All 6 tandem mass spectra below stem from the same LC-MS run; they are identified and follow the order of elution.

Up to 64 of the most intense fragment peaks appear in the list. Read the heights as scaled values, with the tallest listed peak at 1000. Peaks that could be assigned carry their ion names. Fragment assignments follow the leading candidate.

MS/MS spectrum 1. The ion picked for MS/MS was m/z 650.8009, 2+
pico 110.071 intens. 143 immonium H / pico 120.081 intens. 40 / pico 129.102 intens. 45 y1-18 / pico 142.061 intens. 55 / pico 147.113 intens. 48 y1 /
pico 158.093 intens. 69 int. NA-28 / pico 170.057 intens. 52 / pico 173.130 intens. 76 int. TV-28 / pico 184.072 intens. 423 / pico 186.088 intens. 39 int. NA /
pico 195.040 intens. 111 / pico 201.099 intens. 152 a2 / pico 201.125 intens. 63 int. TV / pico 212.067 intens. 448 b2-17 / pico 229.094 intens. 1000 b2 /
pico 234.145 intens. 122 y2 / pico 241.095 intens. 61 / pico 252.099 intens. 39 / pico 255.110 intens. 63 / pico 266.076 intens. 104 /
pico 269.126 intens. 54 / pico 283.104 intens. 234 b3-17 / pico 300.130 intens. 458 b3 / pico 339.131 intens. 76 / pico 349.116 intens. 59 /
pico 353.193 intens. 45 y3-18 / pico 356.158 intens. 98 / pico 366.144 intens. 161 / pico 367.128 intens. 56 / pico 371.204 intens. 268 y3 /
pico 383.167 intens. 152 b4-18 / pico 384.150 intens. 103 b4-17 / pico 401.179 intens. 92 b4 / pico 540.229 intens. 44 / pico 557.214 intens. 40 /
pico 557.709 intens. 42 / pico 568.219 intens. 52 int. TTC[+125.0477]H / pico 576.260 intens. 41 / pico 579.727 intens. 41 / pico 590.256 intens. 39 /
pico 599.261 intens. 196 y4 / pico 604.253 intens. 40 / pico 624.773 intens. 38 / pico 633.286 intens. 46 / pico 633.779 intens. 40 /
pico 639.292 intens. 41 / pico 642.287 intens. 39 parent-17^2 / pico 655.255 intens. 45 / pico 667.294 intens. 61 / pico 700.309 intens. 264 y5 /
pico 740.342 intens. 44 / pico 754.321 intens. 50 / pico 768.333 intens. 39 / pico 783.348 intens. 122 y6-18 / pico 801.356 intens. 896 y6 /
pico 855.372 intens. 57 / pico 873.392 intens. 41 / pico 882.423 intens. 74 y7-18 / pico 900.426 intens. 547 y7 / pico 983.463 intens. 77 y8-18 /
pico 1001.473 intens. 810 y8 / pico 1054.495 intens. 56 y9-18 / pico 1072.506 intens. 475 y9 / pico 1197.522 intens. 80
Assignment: NNATVTTC[+125.0477]HSK (0.90)
Protein's organism: Homo sapiens

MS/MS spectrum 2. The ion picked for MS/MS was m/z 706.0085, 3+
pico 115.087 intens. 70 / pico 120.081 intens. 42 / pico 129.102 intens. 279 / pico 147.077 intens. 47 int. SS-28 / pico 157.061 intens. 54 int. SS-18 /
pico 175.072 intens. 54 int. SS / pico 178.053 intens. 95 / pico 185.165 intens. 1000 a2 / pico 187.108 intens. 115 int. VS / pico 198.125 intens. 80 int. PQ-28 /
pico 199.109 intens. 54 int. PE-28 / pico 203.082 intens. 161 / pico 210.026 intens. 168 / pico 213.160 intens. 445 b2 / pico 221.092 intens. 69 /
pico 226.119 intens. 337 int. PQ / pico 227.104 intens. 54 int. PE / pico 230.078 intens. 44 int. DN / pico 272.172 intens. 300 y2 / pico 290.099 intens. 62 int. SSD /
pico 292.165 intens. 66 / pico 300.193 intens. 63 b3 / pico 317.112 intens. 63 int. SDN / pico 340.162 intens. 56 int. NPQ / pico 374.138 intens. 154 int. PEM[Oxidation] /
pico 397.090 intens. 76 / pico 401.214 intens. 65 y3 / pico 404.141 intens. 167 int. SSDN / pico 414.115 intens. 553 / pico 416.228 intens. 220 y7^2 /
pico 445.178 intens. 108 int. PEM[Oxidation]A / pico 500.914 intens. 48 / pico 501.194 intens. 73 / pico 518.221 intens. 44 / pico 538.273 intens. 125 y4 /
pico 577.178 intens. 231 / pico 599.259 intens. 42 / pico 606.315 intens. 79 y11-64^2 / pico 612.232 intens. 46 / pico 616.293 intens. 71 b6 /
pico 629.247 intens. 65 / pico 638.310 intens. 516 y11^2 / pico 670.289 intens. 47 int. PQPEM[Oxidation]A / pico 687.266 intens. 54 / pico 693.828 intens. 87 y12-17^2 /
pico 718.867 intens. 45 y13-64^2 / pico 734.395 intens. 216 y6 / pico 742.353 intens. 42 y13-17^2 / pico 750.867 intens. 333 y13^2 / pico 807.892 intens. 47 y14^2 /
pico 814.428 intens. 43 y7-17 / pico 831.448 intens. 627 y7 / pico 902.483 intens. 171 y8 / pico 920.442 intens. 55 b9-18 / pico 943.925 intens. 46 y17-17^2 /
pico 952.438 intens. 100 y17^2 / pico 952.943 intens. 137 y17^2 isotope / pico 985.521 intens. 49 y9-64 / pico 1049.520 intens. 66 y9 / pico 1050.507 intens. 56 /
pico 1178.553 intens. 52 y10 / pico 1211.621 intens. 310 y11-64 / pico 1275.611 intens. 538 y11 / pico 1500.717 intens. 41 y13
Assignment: LVSSDNPQPEM[Oxidation]APPVHEPR (0.99)
Protein's organism: Homo sapiens
Termini: one end was not made by the enzyme

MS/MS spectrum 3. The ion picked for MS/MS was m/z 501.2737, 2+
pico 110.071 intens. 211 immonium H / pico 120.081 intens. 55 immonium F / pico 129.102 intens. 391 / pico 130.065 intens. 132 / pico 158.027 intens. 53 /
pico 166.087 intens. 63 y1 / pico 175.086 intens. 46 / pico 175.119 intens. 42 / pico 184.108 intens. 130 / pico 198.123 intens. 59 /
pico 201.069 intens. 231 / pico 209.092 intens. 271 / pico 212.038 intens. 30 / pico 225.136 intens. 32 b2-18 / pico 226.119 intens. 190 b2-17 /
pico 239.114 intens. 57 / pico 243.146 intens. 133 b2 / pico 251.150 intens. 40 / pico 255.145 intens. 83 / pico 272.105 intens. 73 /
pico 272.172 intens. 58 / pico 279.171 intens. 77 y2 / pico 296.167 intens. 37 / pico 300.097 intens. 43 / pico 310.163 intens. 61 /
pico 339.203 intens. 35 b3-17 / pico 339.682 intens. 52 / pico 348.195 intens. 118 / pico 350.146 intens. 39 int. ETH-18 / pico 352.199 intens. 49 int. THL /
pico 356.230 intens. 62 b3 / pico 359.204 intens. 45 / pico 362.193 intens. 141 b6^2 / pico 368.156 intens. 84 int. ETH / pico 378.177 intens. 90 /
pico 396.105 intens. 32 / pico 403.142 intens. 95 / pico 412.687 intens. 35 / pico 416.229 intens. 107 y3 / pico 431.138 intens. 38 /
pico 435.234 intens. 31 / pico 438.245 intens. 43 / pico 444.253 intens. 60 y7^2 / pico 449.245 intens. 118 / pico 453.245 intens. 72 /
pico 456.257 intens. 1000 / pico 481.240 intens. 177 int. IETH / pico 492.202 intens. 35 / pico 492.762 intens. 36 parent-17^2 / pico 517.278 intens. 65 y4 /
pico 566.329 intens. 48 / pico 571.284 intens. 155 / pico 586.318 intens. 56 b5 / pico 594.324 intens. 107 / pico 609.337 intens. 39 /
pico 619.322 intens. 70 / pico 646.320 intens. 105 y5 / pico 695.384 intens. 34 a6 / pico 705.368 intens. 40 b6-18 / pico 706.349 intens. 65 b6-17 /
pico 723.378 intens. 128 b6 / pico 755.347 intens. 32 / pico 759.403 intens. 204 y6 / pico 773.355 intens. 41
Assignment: NKIETHLF (0.99)
Protein's organism: Homo sapiens
Termini: one end was not made by the enzyme

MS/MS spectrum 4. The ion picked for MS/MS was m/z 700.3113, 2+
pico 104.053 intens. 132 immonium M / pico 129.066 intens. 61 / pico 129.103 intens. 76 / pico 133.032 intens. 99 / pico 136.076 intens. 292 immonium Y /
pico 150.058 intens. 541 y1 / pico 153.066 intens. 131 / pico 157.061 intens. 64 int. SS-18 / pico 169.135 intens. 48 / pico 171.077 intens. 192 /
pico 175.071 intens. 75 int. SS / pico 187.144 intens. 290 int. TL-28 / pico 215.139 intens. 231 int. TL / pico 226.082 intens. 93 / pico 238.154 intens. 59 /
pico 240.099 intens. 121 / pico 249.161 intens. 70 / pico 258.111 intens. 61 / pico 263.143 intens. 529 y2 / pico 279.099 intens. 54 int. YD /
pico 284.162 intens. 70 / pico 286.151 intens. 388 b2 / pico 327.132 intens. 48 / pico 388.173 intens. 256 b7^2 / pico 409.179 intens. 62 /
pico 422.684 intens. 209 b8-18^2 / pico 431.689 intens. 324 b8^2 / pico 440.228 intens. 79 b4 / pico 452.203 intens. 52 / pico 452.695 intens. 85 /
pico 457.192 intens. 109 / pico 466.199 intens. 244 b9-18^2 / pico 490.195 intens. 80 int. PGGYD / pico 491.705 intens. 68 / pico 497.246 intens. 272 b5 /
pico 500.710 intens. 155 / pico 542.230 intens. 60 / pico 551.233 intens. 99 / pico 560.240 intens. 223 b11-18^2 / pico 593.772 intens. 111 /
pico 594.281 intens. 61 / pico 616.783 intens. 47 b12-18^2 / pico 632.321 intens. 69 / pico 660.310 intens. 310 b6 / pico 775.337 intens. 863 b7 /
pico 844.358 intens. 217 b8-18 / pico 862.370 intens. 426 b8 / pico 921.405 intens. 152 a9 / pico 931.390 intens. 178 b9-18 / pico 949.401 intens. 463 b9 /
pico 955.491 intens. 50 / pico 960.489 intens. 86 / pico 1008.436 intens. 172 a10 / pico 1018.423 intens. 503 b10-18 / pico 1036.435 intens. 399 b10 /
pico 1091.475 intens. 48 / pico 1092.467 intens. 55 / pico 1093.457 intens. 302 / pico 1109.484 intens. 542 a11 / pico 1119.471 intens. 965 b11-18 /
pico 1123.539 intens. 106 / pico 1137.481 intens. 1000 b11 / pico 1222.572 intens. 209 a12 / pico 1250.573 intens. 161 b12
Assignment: REPGGYDSSSTLM (0.99)
Protein's organism: Homo sapiens
Termini: one end was not made by the enzyme

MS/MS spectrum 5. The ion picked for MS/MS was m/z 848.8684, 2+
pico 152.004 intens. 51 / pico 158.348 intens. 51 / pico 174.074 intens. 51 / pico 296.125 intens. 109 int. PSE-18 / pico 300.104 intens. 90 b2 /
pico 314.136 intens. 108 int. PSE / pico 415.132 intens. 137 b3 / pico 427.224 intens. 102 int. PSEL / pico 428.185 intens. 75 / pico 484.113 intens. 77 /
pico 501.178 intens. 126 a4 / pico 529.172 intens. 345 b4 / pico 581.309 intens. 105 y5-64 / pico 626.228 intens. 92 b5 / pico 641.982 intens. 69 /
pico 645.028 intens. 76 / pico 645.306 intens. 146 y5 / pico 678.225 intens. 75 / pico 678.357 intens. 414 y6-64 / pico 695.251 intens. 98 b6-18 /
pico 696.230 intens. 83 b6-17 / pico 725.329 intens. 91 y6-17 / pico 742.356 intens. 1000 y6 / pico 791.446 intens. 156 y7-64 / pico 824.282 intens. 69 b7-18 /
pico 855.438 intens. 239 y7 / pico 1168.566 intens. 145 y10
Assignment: C[+125.0477]ADNPSELPPPM[+15.9949]ER (0.90)
Protein's organism: Homo sapiens

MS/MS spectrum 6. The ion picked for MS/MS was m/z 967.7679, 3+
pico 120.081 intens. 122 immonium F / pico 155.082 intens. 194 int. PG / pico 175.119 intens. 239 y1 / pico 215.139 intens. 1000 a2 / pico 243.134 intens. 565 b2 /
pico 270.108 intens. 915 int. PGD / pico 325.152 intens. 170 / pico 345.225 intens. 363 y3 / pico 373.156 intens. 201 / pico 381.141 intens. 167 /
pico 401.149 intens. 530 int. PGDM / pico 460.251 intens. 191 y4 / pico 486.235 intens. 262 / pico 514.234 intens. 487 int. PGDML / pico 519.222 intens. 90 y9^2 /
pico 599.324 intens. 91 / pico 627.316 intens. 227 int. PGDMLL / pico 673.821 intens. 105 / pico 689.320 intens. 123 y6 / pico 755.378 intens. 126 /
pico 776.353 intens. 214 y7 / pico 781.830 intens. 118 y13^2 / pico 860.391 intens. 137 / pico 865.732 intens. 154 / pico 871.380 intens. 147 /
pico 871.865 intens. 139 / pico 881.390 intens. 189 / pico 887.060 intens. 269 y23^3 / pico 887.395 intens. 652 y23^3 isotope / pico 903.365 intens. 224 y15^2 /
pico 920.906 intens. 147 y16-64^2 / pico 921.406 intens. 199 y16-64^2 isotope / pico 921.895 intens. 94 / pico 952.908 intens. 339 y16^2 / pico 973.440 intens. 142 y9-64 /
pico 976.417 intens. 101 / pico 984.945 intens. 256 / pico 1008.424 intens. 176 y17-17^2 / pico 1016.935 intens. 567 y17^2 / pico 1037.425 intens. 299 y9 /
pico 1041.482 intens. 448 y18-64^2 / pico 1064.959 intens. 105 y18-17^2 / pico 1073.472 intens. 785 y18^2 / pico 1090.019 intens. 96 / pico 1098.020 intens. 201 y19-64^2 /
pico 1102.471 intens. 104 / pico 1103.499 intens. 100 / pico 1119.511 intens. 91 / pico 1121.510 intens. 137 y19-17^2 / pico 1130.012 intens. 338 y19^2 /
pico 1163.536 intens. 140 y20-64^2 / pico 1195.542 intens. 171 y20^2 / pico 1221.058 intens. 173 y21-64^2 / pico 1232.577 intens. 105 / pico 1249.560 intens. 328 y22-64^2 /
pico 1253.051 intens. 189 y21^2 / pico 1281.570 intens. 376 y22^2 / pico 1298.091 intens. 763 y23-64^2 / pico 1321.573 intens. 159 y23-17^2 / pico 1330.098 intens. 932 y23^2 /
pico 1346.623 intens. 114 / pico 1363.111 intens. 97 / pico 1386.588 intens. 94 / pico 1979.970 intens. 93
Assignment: IEPGDMLLQVNEINFENM[Oxidation]SNDDAVR with a sodium ion in place of a proton (+21.982 Da) (unlocalised) (0.90)
Protein's organism: Homo sapiens

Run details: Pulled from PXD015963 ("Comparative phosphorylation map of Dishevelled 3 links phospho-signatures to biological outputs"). The origin of the sample is Homo sapiens. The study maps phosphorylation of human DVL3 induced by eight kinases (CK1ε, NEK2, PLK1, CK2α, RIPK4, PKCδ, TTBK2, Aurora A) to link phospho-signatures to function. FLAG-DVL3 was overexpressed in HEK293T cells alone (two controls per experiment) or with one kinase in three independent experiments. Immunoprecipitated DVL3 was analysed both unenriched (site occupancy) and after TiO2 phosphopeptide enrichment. Recorded for this sample: strain: HEK293T; material: cells, anti-FLAG immunoprecipitate (DVL3 gel band); genotype: FLAG-DVL3 overexpression; treatment: RIPK4 co-expression; extract: unenriched digest. Proteolysis was carried out with trypsin. Spectra were acquired by HCD fragmentation; the instrument was LTQ Orbitrap Elite.